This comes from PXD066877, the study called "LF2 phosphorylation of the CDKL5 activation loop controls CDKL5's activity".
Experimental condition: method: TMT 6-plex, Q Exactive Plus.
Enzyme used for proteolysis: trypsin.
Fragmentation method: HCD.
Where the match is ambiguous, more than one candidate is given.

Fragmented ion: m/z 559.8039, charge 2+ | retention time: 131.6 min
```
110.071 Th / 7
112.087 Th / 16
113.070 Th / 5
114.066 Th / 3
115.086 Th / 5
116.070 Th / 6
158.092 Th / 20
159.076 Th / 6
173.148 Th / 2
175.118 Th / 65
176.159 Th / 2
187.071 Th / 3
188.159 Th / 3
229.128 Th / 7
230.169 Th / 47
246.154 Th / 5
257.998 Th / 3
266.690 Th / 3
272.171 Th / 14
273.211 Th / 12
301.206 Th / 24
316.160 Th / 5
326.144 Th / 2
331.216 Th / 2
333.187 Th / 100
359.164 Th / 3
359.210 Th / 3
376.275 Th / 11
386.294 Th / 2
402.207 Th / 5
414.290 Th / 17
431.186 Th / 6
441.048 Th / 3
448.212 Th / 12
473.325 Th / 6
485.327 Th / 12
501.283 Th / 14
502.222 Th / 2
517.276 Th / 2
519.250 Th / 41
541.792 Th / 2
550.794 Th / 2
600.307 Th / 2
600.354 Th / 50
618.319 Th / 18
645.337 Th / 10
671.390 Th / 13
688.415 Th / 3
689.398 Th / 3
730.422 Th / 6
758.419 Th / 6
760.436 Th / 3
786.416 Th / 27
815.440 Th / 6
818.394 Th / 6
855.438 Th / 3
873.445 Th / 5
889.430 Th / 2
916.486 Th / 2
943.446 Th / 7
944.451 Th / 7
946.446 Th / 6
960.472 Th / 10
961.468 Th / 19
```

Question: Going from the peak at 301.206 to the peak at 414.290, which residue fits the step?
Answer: Delta = 113.084; match: leucine or isoleucine (L/I) (residue mass 113.084).

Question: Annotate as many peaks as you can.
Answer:
175.118	y1
246.154	y2
333.187	y3
448.212	y4
519.250	y5
818.394	y8
301.206	b1
414.290	b2
485.327	b3
600.354	b4
671.390	b5
786.416	b6
873.445	b7
158.092	y1-NH3
229.128	y2-NH3
316.160	y3-NH3
431.186	y4-NH3
502.222	y5-NH3
855.438	b7-H2O
273.211	a1
386.294	a2
758.419	a6
550.794	parent-H2O(2+)
159.076	internal SA
187.071	internal AD
112.087	imm. R-NH3
230.169	intact tag

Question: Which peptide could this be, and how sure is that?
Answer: [+229.1629]-ALADADSAR
P(correct): 99%
Alternative assignments: nothing close

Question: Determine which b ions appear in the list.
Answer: b1, b2, b3, b4, b5, b6 and b7.

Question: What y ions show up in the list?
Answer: y1, y2, y3, y4, y5 and y8.

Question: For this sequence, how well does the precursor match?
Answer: From the calculated m/z, 559.8038, an error of +0.2 ppm follows.